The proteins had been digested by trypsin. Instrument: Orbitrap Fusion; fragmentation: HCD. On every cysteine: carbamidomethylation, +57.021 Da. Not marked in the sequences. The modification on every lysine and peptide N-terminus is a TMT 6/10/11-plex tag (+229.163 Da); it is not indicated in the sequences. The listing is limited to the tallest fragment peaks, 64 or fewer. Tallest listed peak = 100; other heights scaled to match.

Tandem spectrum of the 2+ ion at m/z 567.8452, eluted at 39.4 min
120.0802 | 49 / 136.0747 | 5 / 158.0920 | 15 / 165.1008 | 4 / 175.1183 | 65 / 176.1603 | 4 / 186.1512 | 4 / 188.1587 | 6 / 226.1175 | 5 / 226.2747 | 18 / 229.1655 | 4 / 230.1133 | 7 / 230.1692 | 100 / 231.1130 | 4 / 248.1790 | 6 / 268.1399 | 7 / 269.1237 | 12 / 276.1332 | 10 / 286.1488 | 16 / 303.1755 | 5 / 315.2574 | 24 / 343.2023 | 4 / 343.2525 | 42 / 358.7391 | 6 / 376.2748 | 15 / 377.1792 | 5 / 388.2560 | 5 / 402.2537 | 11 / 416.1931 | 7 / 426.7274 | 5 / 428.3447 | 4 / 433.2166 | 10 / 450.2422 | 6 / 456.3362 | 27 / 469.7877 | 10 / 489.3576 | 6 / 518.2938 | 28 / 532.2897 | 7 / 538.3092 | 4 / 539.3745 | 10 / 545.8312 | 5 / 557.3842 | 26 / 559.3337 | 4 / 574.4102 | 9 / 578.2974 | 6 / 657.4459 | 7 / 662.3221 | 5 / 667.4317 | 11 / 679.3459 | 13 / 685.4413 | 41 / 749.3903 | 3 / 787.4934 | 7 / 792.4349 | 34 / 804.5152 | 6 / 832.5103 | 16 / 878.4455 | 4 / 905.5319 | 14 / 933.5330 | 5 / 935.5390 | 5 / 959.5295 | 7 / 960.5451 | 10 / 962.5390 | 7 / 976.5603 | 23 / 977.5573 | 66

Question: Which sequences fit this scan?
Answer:
* IITQFQR, 99%

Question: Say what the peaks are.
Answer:
| m/z | ion |
|---|---|
| 120.0802 | imm F |
| 158.0920 | y1-NH3 |
| 175.1183 | y1 |
| 230.1133 | int. TQ |
| 230.1692 | tag ion |
| 276.1332 | int. QF |
| 286.1488 | y2-NH3 |
| 303.1755 | y2 |
| 315.2574 | a1 |
| 343.2525 | b1 |
| 377.1792 | int. TQF |
| 428.3447 | a2 |
| 433.2166 | y3-NH3 |
| 450.2422 | y3 |
| 456.3362 | b2 |
| 539.3745 | b3-H2O |
| 557.3842 | b3 |
| 559.3337 | precursor-NH3 2+ |
| 578.2974 | y4 |
| 657.4459 | a4 |
| 662.3221 | y5-NH3 |
| 667.4317 | b4-H2O |
| 679.3459 | y5 |
| 685.4413 | b4 |
| 792.4349 | y6 |
| 804.5152 | a5 |
| 832.5103 | b5 |

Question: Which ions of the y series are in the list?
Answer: y1, y2, y3, y4, y5 and y6.

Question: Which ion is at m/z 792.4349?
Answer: Ion: y6. m/z: 792.4349. Corresponds to the last 6 residues (ITQFQR), charge 1+.